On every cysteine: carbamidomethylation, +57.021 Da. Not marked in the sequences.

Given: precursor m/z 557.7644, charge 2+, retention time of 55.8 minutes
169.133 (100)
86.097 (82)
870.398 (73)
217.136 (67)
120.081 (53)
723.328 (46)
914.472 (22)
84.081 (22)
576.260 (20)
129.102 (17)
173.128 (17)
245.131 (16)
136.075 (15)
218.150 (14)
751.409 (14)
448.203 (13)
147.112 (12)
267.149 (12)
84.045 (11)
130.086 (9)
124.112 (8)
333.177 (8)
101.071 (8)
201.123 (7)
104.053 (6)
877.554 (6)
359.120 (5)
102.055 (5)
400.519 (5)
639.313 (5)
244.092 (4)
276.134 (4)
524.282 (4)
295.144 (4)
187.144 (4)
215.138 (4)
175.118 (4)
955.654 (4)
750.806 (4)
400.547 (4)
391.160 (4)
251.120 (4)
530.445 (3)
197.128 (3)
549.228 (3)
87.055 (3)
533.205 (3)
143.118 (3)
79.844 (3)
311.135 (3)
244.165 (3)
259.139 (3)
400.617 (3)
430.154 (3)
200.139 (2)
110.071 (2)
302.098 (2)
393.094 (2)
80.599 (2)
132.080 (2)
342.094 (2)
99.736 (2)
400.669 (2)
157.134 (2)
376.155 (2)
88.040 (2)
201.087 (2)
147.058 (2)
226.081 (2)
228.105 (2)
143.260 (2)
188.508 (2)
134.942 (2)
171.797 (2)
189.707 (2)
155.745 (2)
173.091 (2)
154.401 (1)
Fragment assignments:
y1 +K 147.112
y2 +A 218.150
y3 +D 333.177
y4 +D 448.203
y5 +Q 576.260
y6 +F 723.328
y7 +F 870.398
b2 +LM 245.131
y1-H2O 129.102
y1-NH3 130.086
y2-H2O 200.139
y2-NH3 201.123
a2 217.136
int QD 244.092
int FF-CO 267.149
int FQ 276.134
int FF 295.144
int DDA 302.098
int QDD 359.120
int FQD 391.160
int QDDA 430.154
immonium Q-NH3 84.045
immonium K-NH3 84.081
immonium L/I 86.097
immonium D 88.040
immonium Q 101.071
immonium M 104.053
immonium F 120.081
Top hit: LMFFQDDAK
Est. probability: 99%
Modifications: none
Chemical formula: C51H75N11O15S
Matched intensity: 64%
Cleavages seen: 7 of 8
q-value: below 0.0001
Protein match: Ubiquitin carboxyl-terminal hydrolase 7 (A0A3Q0KIU5)
Neutral mass: 1113.514 Da
Order taken from the database: L1-M2

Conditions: The sample was obtained from Schistosoma mansoni. Sample conditions: material: esophageal fragment of adult worm; time: adult, 45 days after mouse infection. The peptides come from proteins digested with trypsin. Measured on Q Exactive HF.